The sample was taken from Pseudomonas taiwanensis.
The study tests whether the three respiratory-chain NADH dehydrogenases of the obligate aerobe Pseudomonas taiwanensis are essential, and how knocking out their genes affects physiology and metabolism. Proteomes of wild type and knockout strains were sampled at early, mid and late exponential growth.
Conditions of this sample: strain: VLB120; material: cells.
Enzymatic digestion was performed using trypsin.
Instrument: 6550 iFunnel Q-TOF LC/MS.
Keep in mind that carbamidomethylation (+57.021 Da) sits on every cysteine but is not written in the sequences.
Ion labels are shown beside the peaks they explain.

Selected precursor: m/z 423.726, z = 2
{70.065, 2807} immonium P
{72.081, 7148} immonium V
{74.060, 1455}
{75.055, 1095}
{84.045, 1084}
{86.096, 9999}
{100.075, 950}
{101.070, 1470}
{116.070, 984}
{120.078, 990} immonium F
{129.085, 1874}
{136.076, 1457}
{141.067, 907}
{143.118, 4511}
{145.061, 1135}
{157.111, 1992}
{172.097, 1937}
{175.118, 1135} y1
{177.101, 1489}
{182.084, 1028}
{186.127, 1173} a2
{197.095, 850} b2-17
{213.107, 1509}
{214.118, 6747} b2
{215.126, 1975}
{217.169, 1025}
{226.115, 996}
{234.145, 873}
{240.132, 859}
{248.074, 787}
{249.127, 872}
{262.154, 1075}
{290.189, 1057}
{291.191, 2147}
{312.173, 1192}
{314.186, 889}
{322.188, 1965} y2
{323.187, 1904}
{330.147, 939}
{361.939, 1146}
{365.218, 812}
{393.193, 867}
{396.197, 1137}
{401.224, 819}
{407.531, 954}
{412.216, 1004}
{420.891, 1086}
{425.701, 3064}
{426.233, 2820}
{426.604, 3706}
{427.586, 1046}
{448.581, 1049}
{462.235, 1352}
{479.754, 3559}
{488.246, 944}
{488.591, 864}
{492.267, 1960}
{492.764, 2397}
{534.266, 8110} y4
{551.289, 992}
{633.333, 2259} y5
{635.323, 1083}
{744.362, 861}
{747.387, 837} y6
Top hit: VNVPDFR - high, 99%
Chemical formula: C38H59N11O11
Calculated monoisotopic mass: 845.4396 Da
Share of listed intensity explained: 29%
Bonds covered: 5 of 6
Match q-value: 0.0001
Observed mass: 845.437 Da
Order taken from the database: P4-D5